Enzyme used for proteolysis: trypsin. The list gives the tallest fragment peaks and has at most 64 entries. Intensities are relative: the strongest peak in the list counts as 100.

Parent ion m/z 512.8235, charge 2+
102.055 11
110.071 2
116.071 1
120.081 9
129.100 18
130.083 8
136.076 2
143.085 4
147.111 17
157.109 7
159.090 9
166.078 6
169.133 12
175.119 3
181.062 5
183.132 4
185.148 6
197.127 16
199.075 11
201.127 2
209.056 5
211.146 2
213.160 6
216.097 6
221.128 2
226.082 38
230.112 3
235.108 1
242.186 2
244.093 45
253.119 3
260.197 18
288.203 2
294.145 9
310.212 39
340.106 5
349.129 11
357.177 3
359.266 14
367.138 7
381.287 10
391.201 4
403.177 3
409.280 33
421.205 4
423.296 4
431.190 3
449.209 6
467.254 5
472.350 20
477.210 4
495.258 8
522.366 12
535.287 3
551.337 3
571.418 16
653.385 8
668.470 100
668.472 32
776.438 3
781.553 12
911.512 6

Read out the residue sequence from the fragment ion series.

Precursor: m/z 512.8235; charge: 2+; neutral mass: 1023.632 Da.

From a start of water plus a proton (19.018), the y ions read from the C-terminal end:
y1 147.111: +128.093 = K
y2 260.197: +113.086 = L/I
y3 359.266: +99.069 = V
y4 472.350: +113.084 = L/I
y5 571.418: +99.068 = V
y6 668.470: +97.052 = P
y7 781.553: +113.083 = L/I
Last y -> MH+ (whole peptide): 243.09 = possibly D + Q, or E + N, or G + W

For the b series, read from the N-terminus and start from a proton (1.007):
b2 244.093: +243.086 = possibly D + Q, or E + N, or G + W
b3 357.177: +113.084 = L/I

Result: {243.086}LPVLVLK, incomplete where a mass is shown. Each L may be isoleucine.

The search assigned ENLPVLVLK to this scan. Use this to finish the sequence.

243.086 Da is EN, whose residues add up to 243.086.
Whole peptide: calculated 1023.633 Da, measured 1023.632.

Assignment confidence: 99%
Fragment matches:
y6 668.470
b2 244.093
int. LPV 310.212
b2-H2O 226.082
int. PVLV 409.280
y4 472.350
y2 260.197
y1 147.111
y5 571.418
int. PV 197.127
y3 359.266
int. PVLVL 522.366
y7 781.553
int. PV-CO 169.133
a1 102.055
int. VL 213.160
a2 216.097
int. LPVL 423.296
b3 357.177
b5-H2O 535.287
y2-H2O 242.186
int. LP 211.146